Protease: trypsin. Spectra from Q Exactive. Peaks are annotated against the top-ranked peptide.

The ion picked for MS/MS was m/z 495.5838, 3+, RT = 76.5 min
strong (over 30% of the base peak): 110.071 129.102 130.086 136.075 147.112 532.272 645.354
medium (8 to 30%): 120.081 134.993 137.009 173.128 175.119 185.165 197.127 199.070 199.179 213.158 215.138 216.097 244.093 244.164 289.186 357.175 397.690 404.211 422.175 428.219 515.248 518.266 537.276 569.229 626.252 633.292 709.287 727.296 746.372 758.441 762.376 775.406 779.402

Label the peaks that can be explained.
110.071 (immonium H); 129.102 (y1-H2O); 130.086 (y1-NH3); 147.112 (y1); 197.127 (int(TL-H2O)); 215.138 (int(TL)); 216.097 (int(GAS)); 244.093 (int(QD)); 289.186 (y3); 357.175 (int(LQD)); 404.211 (y4); 422.175 (b5-H2O); 515.248 (y5-NH3); 532.272 (y5); 569.229 (b6); 626.252 (b7); 645.354 (y6); 709.287 (b8-H2O); 727.296 (b8); 758.441 (y7)

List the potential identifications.
HGASSEGTLLQDAAK
Confidence: very high, 99%

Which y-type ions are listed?
y1, y3, y4, y5, y6 and y7.

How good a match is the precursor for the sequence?
Error +1.9 ppm vs. calculated m/z 495.5828.

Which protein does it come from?
Ubiquitin carboxyl-terminal hydrolase (UCHL1, A0A1D5RBB0, Macaca mulatta), residues 305 to 319; the same sequence is also encoded elsewhere (other genes: 1).

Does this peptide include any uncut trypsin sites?
No missed sites.